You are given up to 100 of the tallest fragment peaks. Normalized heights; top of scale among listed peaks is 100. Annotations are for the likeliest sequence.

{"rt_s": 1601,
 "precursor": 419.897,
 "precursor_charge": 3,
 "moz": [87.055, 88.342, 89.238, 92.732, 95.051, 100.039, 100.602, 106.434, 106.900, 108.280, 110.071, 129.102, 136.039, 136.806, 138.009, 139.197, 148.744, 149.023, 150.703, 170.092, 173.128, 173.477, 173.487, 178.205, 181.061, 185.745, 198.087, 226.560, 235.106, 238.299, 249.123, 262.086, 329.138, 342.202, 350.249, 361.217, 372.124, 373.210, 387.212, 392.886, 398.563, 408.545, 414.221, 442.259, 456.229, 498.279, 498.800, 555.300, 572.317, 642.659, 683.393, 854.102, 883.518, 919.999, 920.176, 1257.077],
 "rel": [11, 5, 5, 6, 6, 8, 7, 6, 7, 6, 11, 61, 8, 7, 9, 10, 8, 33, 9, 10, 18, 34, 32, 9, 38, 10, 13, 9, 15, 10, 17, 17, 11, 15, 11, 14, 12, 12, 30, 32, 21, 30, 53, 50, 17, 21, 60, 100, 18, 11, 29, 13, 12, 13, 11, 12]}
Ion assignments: [(361.217, "y3"), (498.279, "y4"), (555.300, "y5"), (683.393, "y6"), (342.202, "y6²⁺"), (883.518, "y8"), (442.259, "y8²⁺"), (498.800, "y9²⁺"), (572.317, "y10²⁺"), (262.086, "b2"), (198.087, "b2-CH4SO"), (87.055, "a1"), (398.563, "p-CH4SO³⁺"), (414.221, "p-NH3³⁺"), (110.071, "immonium H")]
Sequence: NM(+15.99)LSLKGHRSV, high, 99%
Mods: oxidation on M2
Formula: C52H92N18O16S
Calculated monoisotopic mass: 1256.6659 Da
Matched intensity: 42%
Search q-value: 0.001
Taxon: Homo sapiens
Measured neutral mass: 1256.669 Da

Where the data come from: Sample origin: Homo sapiens. Recorded for this sample: run type: fraction series; strain: SK-N-MC expressing HLA-A*02:01; material: cells; health: Ewing sarcoma; treatment: interferon gamma; dose: 100 IU/mL; time: 24 h; extract: HLA class I peptides (bb7.2 immunoprecipitation); fraction: 6. Digestion enzyme: none used. The instrument was Orbitrap Fusion, and the fragmentation method was HCD.